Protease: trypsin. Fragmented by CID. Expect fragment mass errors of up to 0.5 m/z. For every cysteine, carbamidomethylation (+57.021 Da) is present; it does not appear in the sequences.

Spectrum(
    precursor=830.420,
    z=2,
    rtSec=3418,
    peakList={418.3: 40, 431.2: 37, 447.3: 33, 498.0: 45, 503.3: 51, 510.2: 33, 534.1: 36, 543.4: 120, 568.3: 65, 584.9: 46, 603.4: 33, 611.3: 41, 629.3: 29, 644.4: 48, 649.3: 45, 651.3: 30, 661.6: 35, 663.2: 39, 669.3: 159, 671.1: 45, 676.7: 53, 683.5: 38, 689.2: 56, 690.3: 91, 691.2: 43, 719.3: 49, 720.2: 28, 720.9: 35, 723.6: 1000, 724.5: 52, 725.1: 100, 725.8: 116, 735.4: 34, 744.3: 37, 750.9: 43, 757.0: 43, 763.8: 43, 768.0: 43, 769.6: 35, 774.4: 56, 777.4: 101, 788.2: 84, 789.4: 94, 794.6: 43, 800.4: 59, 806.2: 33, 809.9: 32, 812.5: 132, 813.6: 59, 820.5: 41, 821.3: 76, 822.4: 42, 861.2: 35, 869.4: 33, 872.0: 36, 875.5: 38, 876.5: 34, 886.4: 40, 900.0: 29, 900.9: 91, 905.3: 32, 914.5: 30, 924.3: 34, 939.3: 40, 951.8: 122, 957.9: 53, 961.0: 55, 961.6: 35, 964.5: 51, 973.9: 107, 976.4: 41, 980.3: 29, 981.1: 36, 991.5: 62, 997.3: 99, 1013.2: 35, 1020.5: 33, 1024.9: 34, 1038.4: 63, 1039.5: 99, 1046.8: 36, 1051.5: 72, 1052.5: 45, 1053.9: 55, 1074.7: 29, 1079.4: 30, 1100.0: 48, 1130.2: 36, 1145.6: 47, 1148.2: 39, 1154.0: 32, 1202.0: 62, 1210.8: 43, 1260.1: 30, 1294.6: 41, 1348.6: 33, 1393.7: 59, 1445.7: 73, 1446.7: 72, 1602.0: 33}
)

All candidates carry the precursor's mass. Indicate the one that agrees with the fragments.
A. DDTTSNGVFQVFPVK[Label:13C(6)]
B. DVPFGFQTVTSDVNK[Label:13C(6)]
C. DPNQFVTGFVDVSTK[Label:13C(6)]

Option: B; peptide: DVPFGFQTVTSDVNK[Label:13C(6)].

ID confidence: 99%
Peak assignments: y5 (568.3), y6 (669.3), y8 (869.4), y9 (997.3), y12 (1348.6), y13 (1445.7), y13++ (723.6), b9 (991.5), b12 (1294.6), b13 (1393.7), y6-H2O (651.3), b7-NH3 (774.4), a4 (431.2), y13 iso1 (1446.7)